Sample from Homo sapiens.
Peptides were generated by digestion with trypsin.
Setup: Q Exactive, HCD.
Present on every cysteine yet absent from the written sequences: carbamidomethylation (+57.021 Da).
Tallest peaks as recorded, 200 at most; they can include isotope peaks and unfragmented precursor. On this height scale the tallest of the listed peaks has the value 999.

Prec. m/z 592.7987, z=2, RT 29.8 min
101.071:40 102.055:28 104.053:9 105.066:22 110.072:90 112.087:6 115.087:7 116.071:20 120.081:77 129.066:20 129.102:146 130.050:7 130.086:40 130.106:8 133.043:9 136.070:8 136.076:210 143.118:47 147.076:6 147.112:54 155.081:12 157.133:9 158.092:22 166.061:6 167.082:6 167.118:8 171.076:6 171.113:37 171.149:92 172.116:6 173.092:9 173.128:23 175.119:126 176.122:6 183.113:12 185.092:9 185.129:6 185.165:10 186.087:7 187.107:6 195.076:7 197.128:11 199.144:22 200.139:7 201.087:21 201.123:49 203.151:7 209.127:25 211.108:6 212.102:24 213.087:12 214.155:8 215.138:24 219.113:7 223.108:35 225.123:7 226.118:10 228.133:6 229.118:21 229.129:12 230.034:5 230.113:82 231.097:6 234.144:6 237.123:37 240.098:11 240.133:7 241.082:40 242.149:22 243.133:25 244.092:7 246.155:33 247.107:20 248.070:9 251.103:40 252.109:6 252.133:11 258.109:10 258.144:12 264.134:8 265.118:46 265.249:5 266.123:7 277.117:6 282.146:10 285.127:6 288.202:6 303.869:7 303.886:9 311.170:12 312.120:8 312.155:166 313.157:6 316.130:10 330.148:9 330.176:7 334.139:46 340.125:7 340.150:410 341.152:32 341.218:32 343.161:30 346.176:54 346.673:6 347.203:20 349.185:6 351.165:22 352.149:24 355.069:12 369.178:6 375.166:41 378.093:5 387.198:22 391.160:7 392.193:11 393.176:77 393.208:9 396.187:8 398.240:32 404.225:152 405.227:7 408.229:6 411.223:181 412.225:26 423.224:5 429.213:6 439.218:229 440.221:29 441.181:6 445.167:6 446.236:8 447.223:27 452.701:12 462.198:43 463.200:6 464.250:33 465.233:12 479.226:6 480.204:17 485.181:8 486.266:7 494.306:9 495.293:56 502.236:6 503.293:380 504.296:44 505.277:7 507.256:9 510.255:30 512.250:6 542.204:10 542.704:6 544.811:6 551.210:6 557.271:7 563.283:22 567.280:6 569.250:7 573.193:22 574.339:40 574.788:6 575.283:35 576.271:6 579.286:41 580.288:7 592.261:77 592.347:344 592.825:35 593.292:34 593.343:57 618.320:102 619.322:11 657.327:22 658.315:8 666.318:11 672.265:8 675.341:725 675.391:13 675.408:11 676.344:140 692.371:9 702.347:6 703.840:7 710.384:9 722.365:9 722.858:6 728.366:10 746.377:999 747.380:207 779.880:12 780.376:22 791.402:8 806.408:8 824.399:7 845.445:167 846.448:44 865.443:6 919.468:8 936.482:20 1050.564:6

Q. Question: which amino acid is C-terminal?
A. R, arginine.

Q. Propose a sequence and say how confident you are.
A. [Gln->pyro-Glu]-QEVVAGDVGTAR
How sure: confident, 99%
Also possible: none

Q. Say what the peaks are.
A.
Imm-Q 101.071
Imm-E 102.055
Imm-R-NH3 112.087
AG internal 129.066
VA-CO internal 143.118
TA-H2O internal 155.081
y1-NH3 158.092
VA internal 171.113
VV-CO internal 171.149
VA internal M+1 172.116
TA internal 173.092
y1 175.119
y1 M+1 176.122
VV internal 199.144
EV-CO internal 201.123
EV-H2O internal 211.108
GTA-H2O internal 212.102
a2 213.087
VAG internal 228.133
EV internal 229.118
y2-NH3 229.129
GTA internal 230.113
VGT-H2O internal 240.133
b2 241.082
AGD internal 244.092
y2 246.155
VGT internal 258.144
a3 312.155
a3 M+1 313.157
y3-NH3 330.176
b3 340.150
b3 M+1 341.152
VAGD internal 343.161
y3 347.203
y4-NH3 387.198
y4 404.225
y4 M+1 405.227
a4 411.223
a4 M+1 412.225
y9++ 423.224
b4 439.218
b4 M+1 440.221
y10-NH3++ 464.250
y5-NH3 486.266
y5 503.293
y5 M+1 504.296
b5 510.255
b6 567.280
y6 618.320
y6 M+1 619.322
y7-H2O 657.327
y7-NH3 658.315
y7 675.341
y7 M+1 676.344
y8-H2O 728.366
y8 746.377
y8 M+1 747.380
y9 845.445
y9 M+1 846.448

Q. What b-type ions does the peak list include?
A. b2, b3, b4, b5 and b6.

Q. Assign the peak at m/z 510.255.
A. m/z 510.255 corresponds to b5, i.e. the first 5 residues (QEVVA), charge 1+.

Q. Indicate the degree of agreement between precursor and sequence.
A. Compared with the calculated m/z (592.7989), the error amounts to -0.4 ppm.